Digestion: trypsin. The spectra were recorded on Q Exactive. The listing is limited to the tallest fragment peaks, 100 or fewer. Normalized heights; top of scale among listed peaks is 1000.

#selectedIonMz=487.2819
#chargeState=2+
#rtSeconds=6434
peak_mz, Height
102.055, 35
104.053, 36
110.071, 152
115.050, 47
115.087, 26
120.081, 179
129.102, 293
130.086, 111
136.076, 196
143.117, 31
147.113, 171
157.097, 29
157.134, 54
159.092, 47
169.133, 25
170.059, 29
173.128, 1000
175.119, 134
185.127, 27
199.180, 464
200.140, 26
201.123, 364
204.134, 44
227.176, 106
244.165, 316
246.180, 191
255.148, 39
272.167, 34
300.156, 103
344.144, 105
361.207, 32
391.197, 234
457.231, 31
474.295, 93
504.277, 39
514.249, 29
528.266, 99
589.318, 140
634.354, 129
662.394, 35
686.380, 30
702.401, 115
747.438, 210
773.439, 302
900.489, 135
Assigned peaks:
129.102,y1-H2O
130.086,y1-NH3
147.113,y1
157.134,int IA-CO
173.128,a2
185.127,int IA
201.123,b2
244.165,a3
246.180,y2
300.156,int ALD
344.144,int DLD
361.207,y3
457.231,int LDLD
474.295,y4
589.318,y5
702.401,y6
773.439,y7
Shortlist:
1. SIALDLDVK [99%]
Mods: none | Molecular formula: C43H76N10O15 | Explained intensity: 57% | Cleavages seen: 7 of 8 | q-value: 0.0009 | Order not shown by the fragments: S1-I2